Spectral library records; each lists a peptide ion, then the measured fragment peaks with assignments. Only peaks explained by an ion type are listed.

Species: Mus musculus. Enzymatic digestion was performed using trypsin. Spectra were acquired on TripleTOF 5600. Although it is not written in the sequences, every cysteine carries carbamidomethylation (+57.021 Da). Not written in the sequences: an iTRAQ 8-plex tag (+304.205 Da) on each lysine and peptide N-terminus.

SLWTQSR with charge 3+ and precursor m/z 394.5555
m=159.091 i=1000 [imm. W]; m=175.119 i=260 [y1]; m=245.121 i=90 [y2-NH3]; m=262.151 i=130 [y2]; m=317.145 i=36 [internal TQS]; m=373.185 i=119 [y3-NH3]
m=390.214 i=267 [y3]; m=392.241 i=646 [b1]; m=487.315 i=61 [b2-H2O]; m=491.256 i=758 [y4]; m=505.326 i=199 [b2]; m=659.321 i=58 [y5-H2O]
m=660.310 i=75 [y5-NH3]; m=677.342 i=296 [y5]; m=691.411 i=36 [b3]; m=790.408 i=33 [y6]
Probability correct: 0.99

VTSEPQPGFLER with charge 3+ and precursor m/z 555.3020
m=102.055 i=32 [imm. E]; m=127.087 i=21 [internal PG-CO]; m=155.081 i=124 [internal PG]; m=158.092 i=37 [y1-NH3]; m=175.118 i=201 [y1]; m=198.124 i=75 [internal PQ-CO]
m=215.139 i=28 [internal LE-CO]; m=226.119 i=206 [internal PQ]; m=243.134 i=27 [internal LE]; m=287.134 i=40 [y2-NH3]; m=302.149 i=185 [internal PGF]; m=304.163 i=25 [y2]
m=305.209 i=130 [cleaved tag]; m=318.180 i=21 [internal GFL]; m=376.283 i=67 [a1]; m=400.221 i=34 [y3-NH3]; m=404.278 i=435 [b1]; m=415.234 i=28 [internal PGFL]
m=417.247 i=41 [y3]; m=487.317 i=103 [b2-H2O]; m=505.328 i=91 [b2]; m=547.285 i=22 [y4-NH3]; m=564.317 i=53 [y4]; m=564.360 i=29 [a3]
m=574.347 i=152 [b3-H2O]; m=592.358 i=125 [b3]; m=604.306 i=20 [y5-NH3]; m=621.334 i=227 [y5]; m=693.408 i=109 [a4]; m=701.365 i=60 [y6-NH3]
m=703.388 i=98 [b4-H2O]; m=718.388 i=1000 [y6]; m=721.399 i=284 [b4]; m=829.425 i=86 [y7-NH3]; m=846.445 i=21 [y7]; m=926.482 i=16 [y8-NH3]
m=943.499 i=144 [y8]; m=946.496 i=31 [b6]
Probability correct: 0.99

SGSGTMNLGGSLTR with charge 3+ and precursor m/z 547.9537
m=104.050 i=71 [imm. M]; m=159.076 i=34 [internal GT]; m=175.118 i=289 [y1]; m=202.082 i=62 [internal GSG]; m=246.092 i=44 [internal MN]; m=259.142 i=144 [y2-NH3]
m=276.167 i=42 [y2]; m=305.215 i=57 [cleaved tag]; m=364.245 i=37 [a1]; m=372.225 i=65 [y3-NH3]; m=389.252 i=87 [y3]; m=449.266 i=107 [b2]
m=476.277 i=168 [y4]; m=508.299 i=42 [a3]; m=518.289 i=105 [b3-H2O]; m=533.305 i=178 [y5]; m=572.311 i=65 [y6-H2O]; m=573.297 i=52 [y6-NH3]
m=575.304 i=75 [b4-H2O]; m=590.326 i=1000 [y6]; m=593.311 i=236 [b4]; m=666.378 i=112 [a5]; m=676.349 i=241 [b5-H2O]; m=694.364 i=292 [b5]
m=703.411 i=165 [y7]; m=797.418 i=47 [a6]; m=800.425 i=157 [y8-NH3]; m=807.387 i=55 [b6-H2O]; m=817.458 i=197 [y8]; m=825.414 i=124 [b6]
m=911.451 i=38 [a7]; m=931.474 i=103 [y9-NH3]; m=939.455 i=147 [b7]
Probability correct: 0.99

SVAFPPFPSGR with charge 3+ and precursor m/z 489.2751
m=399.198 i=263 [y4-NH3]; m=416.226 i=724 [y4]; m=463.317 i=220 [a2]; m=473.295 i=449 [b2-H2O]; m=491.309 i=360 [b2]; m=546.277 i=138 [y5-NH3]
m=562.343 i=1000 [b3]; m=563.296 i=320 [y5]; m=660.352 i=402 [y6]; m=681.418 i=220 [a4]; m=709.409 i=334 [b4]; m=740.386 i=96 [y7-NH3]
m=757.398 i=207 [y7]
Probability correct: 0.99